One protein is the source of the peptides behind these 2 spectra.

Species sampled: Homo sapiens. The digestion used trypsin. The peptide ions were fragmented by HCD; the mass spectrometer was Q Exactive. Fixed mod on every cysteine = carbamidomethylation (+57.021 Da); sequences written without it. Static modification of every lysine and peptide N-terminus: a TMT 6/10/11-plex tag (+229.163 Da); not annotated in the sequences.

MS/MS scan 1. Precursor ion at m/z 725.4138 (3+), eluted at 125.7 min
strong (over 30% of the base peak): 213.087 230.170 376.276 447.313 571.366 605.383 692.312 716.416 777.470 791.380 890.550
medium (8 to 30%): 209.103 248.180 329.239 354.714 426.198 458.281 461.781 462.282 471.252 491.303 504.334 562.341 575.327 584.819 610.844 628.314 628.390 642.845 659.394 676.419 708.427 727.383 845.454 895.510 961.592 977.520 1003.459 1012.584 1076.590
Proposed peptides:
  VEGLM[+15.9949]TTVHAITATQK: very strong, 98%
Fragment assignments:
* 376.276 = y1
* 504.334 = y2
* 605.383 = y3
* 676.419 = y4
* 777.470 = y5
* 890.550 = y6
* 961.592 = y7
* 329.239 = b1
* 458.281 = b2
* 628.390 = b4
* 977.520 = b7
* 1076.590 = b8
* 642.845 = b10++
* 659.394 = y4-NH3
* 1012.584 = b8-CH4SO
* 230.170 = whole tag

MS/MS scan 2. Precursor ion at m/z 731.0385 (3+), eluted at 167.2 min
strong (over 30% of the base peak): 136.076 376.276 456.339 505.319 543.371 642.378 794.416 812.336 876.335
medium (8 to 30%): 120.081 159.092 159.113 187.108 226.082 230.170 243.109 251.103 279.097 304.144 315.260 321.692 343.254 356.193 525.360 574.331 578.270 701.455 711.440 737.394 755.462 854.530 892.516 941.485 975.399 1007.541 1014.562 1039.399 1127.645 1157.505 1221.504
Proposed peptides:
  LISWYDNEFGYSNRVV: very strong, 99%
Fragment assignments:
* 574.331 = y5
* 737.394 = y6
* 794.416 = y7
* 941.485 = y8
* 343.254 = b1
* 456.339 = b2
* 543.371 = b3
* 892.516 = b5
* 1007.541 = b6
* 525.360 = b3-H2O
* 711.440 = b4-H2O
* 315.260 = a1
* 251.103 = internal-YS
* 279.097 = internal-YD
* 120.081 = immonium F
* 136.076 = immonium Y
* 159.092 = immonium W
* 230.170 = whole tag

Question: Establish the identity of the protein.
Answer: Glyceraldehyde-3-phosphate dehydrogenase (GAPDH, P04406).

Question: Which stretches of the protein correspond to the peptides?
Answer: VEGLMTTVHAITATQK (171-186), LISWYDNEFGYSNRVV (310-325).

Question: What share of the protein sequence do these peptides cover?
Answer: The peptides include 32 of the 335 residues of the protein (10%).